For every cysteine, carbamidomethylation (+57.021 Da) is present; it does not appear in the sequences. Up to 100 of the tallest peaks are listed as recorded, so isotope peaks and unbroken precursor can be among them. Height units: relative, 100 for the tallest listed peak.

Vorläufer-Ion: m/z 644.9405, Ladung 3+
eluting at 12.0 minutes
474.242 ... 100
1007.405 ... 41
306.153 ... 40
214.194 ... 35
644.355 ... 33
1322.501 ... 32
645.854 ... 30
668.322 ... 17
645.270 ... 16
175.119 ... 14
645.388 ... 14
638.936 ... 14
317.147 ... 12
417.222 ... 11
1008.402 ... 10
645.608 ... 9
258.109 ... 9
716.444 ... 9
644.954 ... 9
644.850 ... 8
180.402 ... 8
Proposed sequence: AGEAYREDDEEGHGGGQR, probable
Calculated mass: 1931.7994 Da
Error: +0.1 ppm
Explained intensity: 61%
Bonds covered: 7 of 17
Measured neutral mass: 1931.800 Da
Fragment matches: 175.119 -> y1, 258.109 -> b3, 306.153 -> y6 2+, 417.222 -> y4, 474.242 -> y5, 638.936 -> parent-H2O 3+, 668.322 -> y7, 1007.405 -> b9, 1008.402 -> b9 isotope, 1322.501 -> b12

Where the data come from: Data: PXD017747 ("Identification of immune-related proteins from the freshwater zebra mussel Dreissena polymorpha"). The sample was sourced from Dreissena polymorpha. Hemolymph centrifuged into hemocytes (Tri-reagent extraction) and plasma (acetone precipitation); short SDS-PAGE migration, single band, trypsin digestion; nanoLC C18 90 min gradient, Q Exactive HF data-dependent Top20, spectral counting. Protease used: trypsin. Instrument used: Q Exactive HF.